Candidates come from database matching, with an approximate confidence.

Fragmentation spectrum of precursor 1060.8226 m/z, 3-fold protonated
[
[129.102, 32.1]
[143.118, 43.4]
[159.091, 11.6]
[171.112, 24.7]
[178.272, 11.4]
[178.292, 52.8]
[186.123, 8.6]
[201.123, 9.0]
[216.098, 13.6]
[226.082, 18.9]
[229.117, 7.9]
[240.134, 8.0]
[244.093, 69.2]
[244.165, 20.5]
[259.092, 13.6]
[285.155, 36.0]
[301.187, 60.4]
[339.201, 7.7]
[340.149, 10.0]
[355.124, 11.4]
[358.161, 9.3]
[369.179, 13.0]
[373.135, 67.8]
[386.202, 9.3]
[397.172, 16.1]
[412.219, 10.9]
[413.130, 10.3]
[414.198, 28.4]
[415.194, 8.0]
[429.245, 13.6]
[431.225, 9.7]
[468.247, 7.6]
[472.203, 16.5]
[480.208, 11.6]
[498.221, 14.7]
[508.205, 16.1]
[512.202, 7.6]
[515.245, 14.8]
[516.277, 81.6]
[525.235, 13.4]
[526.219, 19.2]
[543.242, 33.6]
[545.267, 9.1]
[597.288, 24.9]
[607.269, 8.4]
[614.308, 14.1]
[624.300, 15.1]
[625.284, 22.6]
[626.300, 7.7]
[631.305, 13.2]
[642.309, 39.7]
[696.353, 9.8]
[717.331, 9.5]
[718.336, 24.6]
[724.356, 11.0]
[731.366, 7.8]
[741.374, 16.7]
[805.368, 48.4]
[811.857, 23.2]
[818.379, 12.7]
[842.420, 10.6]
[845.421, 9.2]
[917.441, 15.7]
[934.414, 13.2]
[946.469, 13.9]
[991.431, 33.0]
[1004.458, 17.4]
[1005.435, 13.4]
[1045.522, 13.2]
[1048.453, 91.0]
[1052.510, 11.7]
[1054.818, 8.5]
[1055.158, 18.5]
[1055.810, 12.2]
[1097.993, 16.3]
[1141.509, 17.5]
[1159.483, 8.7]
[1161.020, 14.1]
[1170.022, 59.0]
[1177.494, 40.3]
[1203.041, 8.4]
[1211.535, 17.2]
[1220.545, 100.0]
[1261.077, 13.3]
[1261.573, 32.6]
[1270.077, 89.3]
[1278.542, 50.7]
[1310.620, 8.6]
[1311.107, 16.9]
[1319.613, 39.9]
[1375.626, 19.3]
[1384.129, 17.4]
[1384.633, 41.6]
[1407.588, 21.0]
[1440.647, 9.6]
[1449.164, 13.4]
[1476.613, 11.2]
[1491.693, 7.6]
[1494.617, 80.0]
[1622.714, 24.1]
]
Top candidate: GLNEEVVTGSGKNSWKSETEGGESSDSQGPK
Certainty: high, 99%
PTMs: none | Elemental formula: C130H206N38O55 | Mass error: -1.0 ppm | Explained intensity: 82% | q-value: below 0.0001 | Protein: ATP-dependent RNA helicase DDX4 (Ddx4, Q61496) | Organism: Mus musculus | Order not fixed by the main ion series: G1-L2, G11-K12, N13-W15, P30-K31
Peak assignments:
ion	m/z
y1-H2O	129.102
a2	143.118
imm(W)	159.091
b2	171.112
internal GK	186.123
internal VT	201.123
internal SQ	216.098
internal NE-H2O	226.082
internal EV	229.117
internal NE	244.093
y2	244.165
internal EE	259.092
b3	285.155
y3	301.187
internal EEV-H2O	340.149
internal NEE-H2O	355.124
internal EEV	358.161
internal NEE	373.135
a4	386.202
b4-NH3	397.172
y4-NH3	412.219
b4	414.198
y4	429.245
internal NEEV	472.203
a5	515.245
y5	516.277
b5-H2O	525.235
b5-NH3	526.219
b5	543.242
b6-H2O	624.300
b6-NH3	625.284
y6	631.305
b6	642.309
y7	718.336
b7-NH3	724.356
b7	741.374
y8	805.368
y16++	811.857
b8	842.420
y9	934.414
y10	991.431
y19++	1005.435
y11	1048.453
precursor-H2O+++	1054.818
precursor-H2O+++ 13C	1055.158
y21++	1097.993
y22++	1141.509
y12-H2O	1159.483
y23-H2O++	1161.020
y23++	1170.022
y12	1177.494
y24-H2O++	1211.535
y24++	1220.545
y25-H2O++	1261.077
y25-NH3++	1261.573
y25++	1270.077
y13	1278.542
y26-H2O++	1310.620
y26-NH3++	1311.107
y26++	1319.613
y27-NH3++	1375.626
y27++	1384.129
y27++ 13C	1384.633
y14	1407.588
b28++	1440.647
y15-H2O	1476.613
y15	1494.617
y16	1622.714

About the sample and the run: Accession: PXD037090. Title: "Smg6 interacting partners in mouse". Sample from Mus musculus. Experimental condition: material: chromatoid body from testis; genotype: control (Smg6 floxed, Ngn3-Cre negative); extract: DDX4 immunoprecipitation (chromatoid body isolation). The peptides come from proteins digested with trypsin. Peptides were fragmented with HCD and the spectra were recorded on LTQ Orbitrap Elite.